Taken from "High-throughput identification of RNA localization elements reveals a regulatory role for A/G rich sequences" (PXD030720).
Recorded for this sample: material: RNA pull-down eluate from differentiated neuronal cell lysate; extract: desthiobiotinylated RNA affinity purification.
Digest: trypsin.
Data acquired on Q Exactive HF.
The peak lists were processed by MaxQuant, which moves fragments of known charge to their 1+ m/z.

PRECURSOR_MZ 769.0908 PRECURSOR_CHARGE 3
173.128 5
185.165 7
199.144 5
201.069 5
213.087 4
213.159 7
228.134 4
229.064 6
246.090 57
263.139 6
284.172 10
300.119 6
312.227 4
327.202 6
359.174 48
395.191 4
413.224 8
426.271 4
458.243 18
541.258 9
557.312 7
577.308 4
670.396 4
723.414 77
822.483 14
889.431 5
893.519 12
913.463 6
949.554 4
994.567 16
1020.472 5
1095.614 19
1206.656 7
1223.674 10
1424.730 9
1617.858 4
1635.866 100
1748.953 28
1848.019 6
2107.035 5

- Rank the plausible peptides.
  MNLVVIPDSLQTTAVPQTLHK
Confidence: very high, 99%
Other possibilities: none in contention

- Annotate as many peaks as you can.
  185.17 internal LV-CO | 199.14 internal VV | 213.09 internal PD | 213.16 internal LV | 228.13 internal NL | 229.06 b2-NH3+ | 246.09 b2+ | 284.17 y2+ | 300.12 internal PDS | 312.23 internal LVV | 327.20 internal NLV | 359.17 b3+ | 426.27 internal NLVV | 458.24 b4+ | 541.26 internal PDSLQ | 557.31 b5+ | 577.31 internal PQTLH | 670.40 b6+ | 723.41 y6+ | 822.48 y7+ | 893.52 y8+ | 994.57 y9+ | 1095.61 y10+ | 1206.66 y11-NH3+ | 1223.67 y11+ | 1617.86 y15-H2O+ | 1635.87 y15+ | 1748.95 y16+ | 1848.02 y17+

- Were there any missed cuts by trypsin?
  No site was missed.